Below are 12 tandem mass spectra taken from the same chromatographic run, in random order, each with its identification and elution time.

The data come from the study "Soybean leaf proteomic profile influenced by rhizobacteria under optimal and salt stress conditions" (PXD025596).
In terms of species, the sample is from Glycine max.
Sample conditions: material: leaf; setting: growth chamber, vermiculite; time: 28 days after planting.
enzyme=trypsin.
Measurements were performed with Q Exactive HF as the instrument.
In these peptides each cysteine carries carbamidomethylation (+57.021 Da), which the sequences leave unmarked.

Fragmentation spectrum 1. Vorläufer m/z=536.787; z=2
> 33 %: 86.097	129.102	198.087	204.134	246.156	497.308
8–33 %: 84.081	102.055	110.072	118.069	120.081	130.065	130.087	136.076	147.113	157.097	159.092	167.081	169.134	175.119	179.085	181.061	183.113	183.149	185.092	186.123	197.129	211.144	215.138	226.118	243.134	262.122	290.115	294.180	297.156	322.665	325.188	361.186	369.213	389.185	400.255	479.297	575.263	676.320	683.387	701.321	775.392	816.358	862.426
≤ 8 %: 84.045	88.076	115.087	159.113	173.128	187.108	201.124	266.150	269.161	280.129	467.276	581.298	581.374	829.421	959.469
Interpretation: LPSVSIDDAR
Estimated confidence: secure, 99%
Marked peaks: {"y(1)": 175.119, "y(2)": 246.156, "y(3)": 361.186, "y(6)": 676.320, "y(7)": 775.392, "y(8)": 862.426, "y(9)": 959.469, "b(2)": 211.144, "a(2)": 183.149, "immonium L/I": 86.097}
Recorded at 74.0 min

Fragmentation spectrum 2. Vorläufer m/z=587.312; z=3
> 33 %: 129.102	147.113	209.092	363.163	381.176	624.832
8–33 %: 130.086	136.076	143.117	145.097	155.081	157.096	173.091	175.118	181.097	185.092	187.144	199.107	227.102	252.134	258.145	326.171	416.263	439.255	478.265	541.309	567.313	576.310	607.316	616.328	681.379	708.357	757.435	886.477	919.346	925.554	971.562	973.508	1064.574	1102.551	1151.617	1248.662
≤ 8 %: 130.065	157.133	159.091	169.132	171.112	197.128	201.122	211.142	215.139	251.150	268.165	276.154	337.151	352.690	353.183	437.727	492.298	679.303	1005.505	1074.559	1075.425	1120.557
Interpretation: EPATLPSSLRPTFSEK
Estimated confidence: secure, 99%
Marked peaks: {"y(1)": 147.113, "y(2)": 276.154, "y(6)": 708.357, "y(9)": 1064.574, "y(10)": 1151.617, "y(10)²⁺": 576.310, "y(11)": 1248.662, "y(11)²⁺": 624.832, "y(12)²⁺": 681.379, "b(2)": 227.102, "y(1)-H2O": 129.102, "y(1)-NH3": 130.086, "y(2)-H2O": 258.145, "y(3)-H2O²⁺": 173.091, "y(11)-NH3²⁺": 616.328, "b(2)-H2O": 209.092, "b(4)-H2O": 381.176, "a(2)": 199.107, "internal-PS-CO": 157.096, "internal-PS": 185.092, "internal-TL-CO": 187.144, "internal-TL-H2O": 197.128, "internal-SL": 201.122, "internal-LP": 211.142, "internal-TL": 215.139, "internal-PSSLR": 541.309, "internal-PATLPS": 567.313}
Recorded at 86.6 min

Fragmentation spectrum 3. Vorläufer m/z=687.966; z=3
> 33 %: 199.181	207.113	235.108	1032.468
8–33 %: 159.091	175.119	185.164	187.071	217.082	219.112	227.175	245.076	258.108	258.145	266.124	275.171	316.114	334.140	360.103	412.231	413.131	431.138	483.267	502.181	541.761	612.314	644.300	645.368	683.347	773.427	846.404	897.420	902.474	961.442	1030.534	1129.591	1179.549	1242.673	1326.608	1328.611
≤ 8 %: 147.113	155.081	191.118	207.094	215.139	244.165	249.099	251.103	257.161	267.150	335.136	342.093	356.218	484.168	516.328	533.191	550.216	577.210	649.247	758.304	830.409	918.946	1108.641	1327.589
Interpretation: YAADEDAFFADYAEAHQK
Estimated confidence: secure, 99%
Marked peaks: {"y(1)": 147.113, "y(2)": 275.171, "y(3)": 412.231, "y(4)": 483.267, "y(5)": 612.314, "y(6)": 683.347, "y(7)": 846.404, "y(8)": 961.442, "y(9)": 1032.468, "y(10)": 1179.549, "y(11)": 1326.608, "b(2)": 235.108, "b(5)": 550.216, "y(2)-H2O": 257.161, "y(2)-NH3": 258.145, "a(2)": 207.113, "internal-AD": 187.071, "internal-AF-CO": 191.118, "internal-DE-CO": 217.082, "internal-AF": 219.112, "internal-DE": 245.076, "internal-AAD": 258.108, "internal-HQ": 266.124, "internal-ADE": 316.114, "internal-DAF": 334.140, "internal-DED-H2O": 342.093, "internal-DED": 360.103, "internal-ADED": 431.138}
Probable second peptide in the scan: LLEYGNMLVQEQENVKR [z=3] - y(1) 175.119, b(2) 227.175, b(3) 356.218, y(4) 516.328, y(5) 645.368, y(6) 773.427, y(7) 902.474, y(8) 1030.534, y(9) 1129.591, y(10) 1242.673
Recorded at 95.9 min

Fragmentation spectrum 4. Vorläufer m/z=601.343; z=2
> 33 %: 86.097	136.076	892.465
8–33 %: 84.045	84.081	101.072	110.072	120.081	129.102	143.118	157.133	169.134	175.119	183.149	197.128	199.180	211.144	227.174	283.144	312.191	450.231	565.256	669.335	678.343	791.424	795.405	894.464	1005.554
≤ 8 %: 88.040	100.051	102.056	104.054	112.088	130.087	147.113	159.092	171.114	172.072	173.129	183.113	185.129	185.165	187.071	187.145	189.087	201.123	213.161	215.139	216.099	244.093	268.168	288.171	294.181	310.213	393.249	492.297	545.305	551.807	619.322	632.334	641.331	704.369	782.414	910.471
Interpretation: VPITIIDTSSR
Estimated confidence: secure, 99%
Marked peaks: {"y(1)": 175.119, "y(4)": 450.231, "y(5)": 565.256, "y(6)": 678.343, "y(7)": 791.424, "y(8)": 892.465, "y(9)": 1005.554, "y(10)²⁺": 551.807, "b(2)": 197.128, "b(3)": 310.213, "b(4)-H2O": 393.249, "a(2)": 169.134, "internal-PI-CO": 183.149, "internal-IT-CO": 187.145, "internal-TS": 189.087, "internal-II-CO": 199.180, "internal-PI": 211.144, "internal-IT": 215.139, "internal-II": 227.174, "internal-PIT-H2O": 294.181, "internal-PIT": 312.191, "immonium L/I": 86.097, "immonium D": 88.040, "immonium R-NH3": 112.088}
Probable second peptide in the scan: RPQSEAIQVYSQIER [z=3] - y(4) 545.305, y(5) 632.334, b(6) 669.335, b(7) 782.414, y(7) 894.464, b(8) 910.471
Recorded at 80.4 min

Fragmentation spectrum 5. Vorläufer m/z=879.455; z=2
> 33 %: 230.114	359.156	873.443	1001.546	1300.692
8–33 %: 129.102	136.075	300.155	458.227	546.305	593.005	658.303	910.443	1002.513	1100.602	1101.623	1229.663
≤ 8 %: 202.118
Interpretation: TQEVAEVKPTEGSINR
Estimated confidence: secure, 99%
Marked peaks: {"y(5)": 546.305, "y(8)": 873.443, "y(9)": 1001.546, "y(10)": 1100.602, "y(11)": 1229.663, "y(12)": 1300.692, "b(2)": 230.114, "b(3)": 359.156, "b(4)": 458.227, "b(6)": 658.303, "a(2)": 202.118, "internal-EVA": 300.155}
Recorded at 55.6 min

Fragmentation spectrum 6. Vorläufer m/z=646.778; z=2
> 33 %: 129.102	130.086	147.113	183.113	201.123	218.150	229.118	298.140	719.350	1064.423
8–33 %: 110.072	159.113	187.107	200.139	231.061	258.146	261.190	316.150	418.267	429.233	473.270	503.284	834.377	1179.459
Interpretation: LDDDDTDNIEK
Estimated confidence: secure, 99%
Marked peaks: {"y(1)": 147.113, "y(4)": 503.284, "y(6)": 719.350, "y(7)": 834.377, "y(9)": 1064.423, "y(10)": 1179.459, "b(2)": 229.118, "y(1)-H2O": 129.102, "y(1)-NH3": 130.086, "y(2)-H2O": 258.146, "a(2)": 201.123, "a(3)": 316.150, "internal-DD": 231.061}
Recorded at 47.3 min

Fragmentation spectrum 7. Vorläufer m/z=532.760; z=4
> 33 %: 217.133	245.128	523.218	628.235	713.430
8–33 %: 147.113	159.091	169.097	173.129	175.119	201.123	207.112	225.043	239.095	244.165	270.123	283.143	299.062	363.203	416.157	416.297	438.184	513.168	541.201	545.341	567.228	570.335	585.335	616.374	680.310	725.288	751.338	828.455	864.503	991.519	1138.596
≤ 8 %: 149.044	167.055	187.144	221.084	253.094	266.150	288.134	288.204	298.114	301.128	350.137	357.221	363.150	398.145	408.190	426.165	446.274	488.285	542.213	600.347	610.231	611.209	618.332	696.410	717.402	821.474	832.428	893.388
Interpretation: DYHDPPPAPFYDPAELRK
Estimated confidence: secure, 99%
Marked peaks: {"y(1)": 147.113, "y(3)": 416.297, "y(4)": 545.341, "y(5)": 616.374, "y(6)": 713.430, "y(6)²⁺": 357.221, "y(7)": 828.455, "y(8)": 991.519, "y(9)": 1138.596, "y(10)²⁺": 618.332, "b(3)": 416.157, "b(5)": 628.235, "b(6)": 725.288, "b(6)²⁺": 363.150, "b(8)": 893.388, "y(6)-NH3": 696.410, "b(3)-H2O": 398.145, "b(4)-H2O": 513.168, "b(5)-H2O": 610.231, "b(8)-H2O²⁺": 438.184, "internal-PPA": 266.150, "internal-PPPA": 363.203, "internal-PFY": 408.190, "internal-FYD": 426.165, "internal-PFYD": 523.218}
Recorded at 88.0 min

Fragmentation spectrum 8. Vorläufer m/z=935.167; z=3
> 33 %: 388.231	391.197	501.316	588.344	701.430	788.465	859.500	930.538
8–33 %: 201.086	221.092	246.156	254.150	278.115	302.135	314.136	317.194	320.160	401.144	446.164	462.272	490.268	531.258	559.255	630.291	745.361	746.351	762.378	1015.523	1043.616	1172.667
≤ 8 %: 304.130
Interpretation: YGVAVGNTPGVLTETTAELAASLSLAAAR
Estimated confidence: secure, 99%
Marked peaks: {"y(2)": 246.156, "y(3)": 317.194, "y(4)": 388.231, "y(5)": 501.316, "y(6)": 588.344, "y(7)": 701.430, "y(8)": 788.465, "y(9)": 859.500, "y(10)": 930.538, "y(11)": 1043.616, "y(12)": 1172.667, "b(2)": 221.092, "b(3)": 320.160, "b(4)": 391.197, "b(5)": 490.268, "b(8)": 762.378, "b(11)": 1015.523, "b(8)-NH3": 745.361, "a(5)": 462.272, "internal-AE": 201.086, "internal-PGV": 254.150, "internal-TAE": 302.135}
Recorded at 146.3 min

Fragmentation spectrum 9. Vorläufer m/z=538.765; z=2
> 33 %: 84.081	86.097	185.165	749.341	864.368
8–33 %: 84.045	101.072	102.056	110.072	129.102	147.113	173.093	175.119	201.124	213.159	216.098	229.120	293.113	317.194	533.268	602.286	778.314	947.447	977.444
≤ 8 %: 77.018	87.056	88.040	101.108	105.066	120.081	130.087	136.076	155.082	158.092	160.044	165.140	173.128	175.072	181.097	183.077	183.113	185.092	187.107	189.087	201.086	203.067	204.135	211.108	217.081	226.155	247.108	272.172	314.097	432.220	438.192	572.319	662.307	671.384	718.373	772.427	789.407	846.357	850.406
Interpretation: VLDSETDAAR
Estimated confidence: secure, 99%
Marked peaks: {"y(1)": 175.119, "y(3)": 317.194, "y(4)": 432.220, "y(5)": 533.268, "y(6)": 662.307, "y(7)": 749.341, "y(8)": 864.368, "y(9)": 977.444, "b(2)": 213.159, "y(1)-NH3": 158.092, "y(8)-H2O": 846.357, "a(2)": 185.165, "internal-DS-CO": 175.072, "internal-SE-CO": 189.087, "internal-LD-CO": 201.124, "internal-DS": 203.067, "internal-SE": 217.081, "internal-LD": 229.120, "immonium E-H2O": 84.045, "immonium L/I": 86.097, "immonium D": 88.040, "immonium E": 102.056}
Recorded at 41.5 min

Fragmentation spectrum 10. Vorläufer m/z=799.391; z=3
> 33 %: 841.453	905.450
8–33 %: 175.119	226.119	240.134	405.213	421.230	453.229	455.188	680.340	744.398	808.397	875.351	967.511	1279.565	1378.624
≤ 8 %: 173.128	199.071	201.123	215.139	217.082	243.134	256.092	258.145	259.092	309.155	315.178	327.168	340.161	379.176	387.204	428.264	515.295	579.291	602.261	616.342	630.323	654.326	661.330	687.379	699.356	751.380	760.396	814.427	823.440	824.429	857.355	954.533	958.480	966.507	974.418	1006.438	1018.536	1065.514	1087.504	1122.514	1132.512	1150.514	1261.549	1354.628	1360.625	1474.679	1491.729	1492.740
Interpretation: EKFPGANDFGSEVIPGATSIGM[Oxidation]R
Estimated confidence: secure, 99%
Marked peaks: {"y(1)": 175.119, "y(3)": 379.176, "y(5)": 579.291, "y(6)": 680.340, "y(7)": 751.380, "y(8)": 808.397, "y(9)": 905.450, "y(9)²⁺": 453.229, "y(10)": 1018.536, "b(2)": 258.145, "b(3)": 405.213, "b(6)": 630.323, "b(11)": 1150.514, "b(12)": 1279.565, "b(13)": 1378.624, "y(3)-CH4SO": 315.178, "y(4)-CH4SO": 428.264, "y(5)-CH4SO": 515.295, "y(6)-CH4SO": 616.342, "y(7)-CH4SO": 687.379, "y(8)-CH4SO": 744.398, "y(9)-CH4SO": 841.453, "y(9)-CH4SO²⁺": 421.230, "y(10)-CH4SO": 954.533, "b(2)-H2O": 240.134, "b(3)-H2O": 387.204, "b(11)-H2O": 1132.512, "b(12)-H2O": 1261.549, "b(13)-H2O": 1360.625, "b(14)-NH3": 1474.679, "a(11)": 1122.514, "internal-SI-CO": 173.128, "internal-SE-H2O": 199.071, "internal-SI": 201.123, "internal-SE": 217.082, "internal-PGA": 226.119, "internal-PGAT": 327.168, "internal-PGAN": 340.161, "internal-PGAND": 455.188}
Recorded at 100.5 min

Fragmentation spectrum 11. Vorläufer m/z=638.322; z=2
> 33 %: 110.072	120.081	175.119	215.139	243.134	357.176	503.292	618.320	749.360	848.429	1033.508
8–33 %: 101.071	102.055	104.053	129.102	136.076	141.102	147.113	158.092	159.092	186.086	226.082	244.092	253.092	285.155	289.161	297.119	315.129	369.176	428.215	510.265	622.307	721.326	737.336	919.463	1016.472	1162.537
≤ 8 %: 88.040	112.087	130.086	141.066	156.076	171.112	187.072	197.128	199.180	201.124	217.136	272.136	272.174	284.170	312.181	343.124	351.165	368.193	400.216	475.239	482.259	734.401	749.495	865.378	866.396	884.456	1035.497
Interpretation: IENAVMDTLNR
Estimated confidence: secure, 99%
Marked peaks: {"y(1)": 175.119, "y(2)": 289.161, "y(4)": 503.292, "y(5)": 618.320, "y(6)": 749.360, "y(7)": 848.429, "y(8)": 919.463, "y(9)": 1033.508, "b(2)": 243.134, "b(3)": 357.176, "b(4)": 428.215, "y(1)-NH3": 158.092, "y(2)-NH3": 272.136, "a(2)": 215.139, "a(4)": 400.216, "internal-AV": 171.112, "internal-NA": 186.086, "internal-EN-H2O": 226.082, "internal-EN": 244.092, "internal-NAV": 285.155, "internal-ENA-H2O": 297.119, "internal-ENA": 315.129, "immonium D": 88.040, "immonium E": 102.055, "immonium M": 104.053, "immonium R-NH3": 112.087}
Recorded at 80.6 min

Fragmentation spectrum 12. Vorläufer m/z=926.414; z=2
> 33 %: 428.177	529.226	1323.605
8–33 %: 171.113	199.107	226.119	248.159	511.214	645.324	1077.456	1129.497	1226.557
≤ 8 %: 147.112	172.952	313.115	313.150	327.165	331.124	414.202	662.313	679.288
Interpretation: TPQSDPPPEEEGPQDTK
Estimated confidence: secure, 99%
Marked peaks: {"y(1)": 147.112, "y(2)": 248.159, "y(6)": 645.324, "y(10)": 1129.497, "y(11)": 1226.557, "y(12)": 1323.605, "y(12)²⁺": 662.313, "b(2)": 199.107, "b(3)": 327.165, "b(4)": 414.202, "b(5)": 529.226, "b(5)-H2O": 511.214, "a(2)": 171.113, "internal-PQ": 226.119, "internal-QSD-H2O": 313.115, "internal-PQS": 313.150, "internal-QSD": 331.124, "internal-PQSD": 428.177}
Recorded at 44.2 min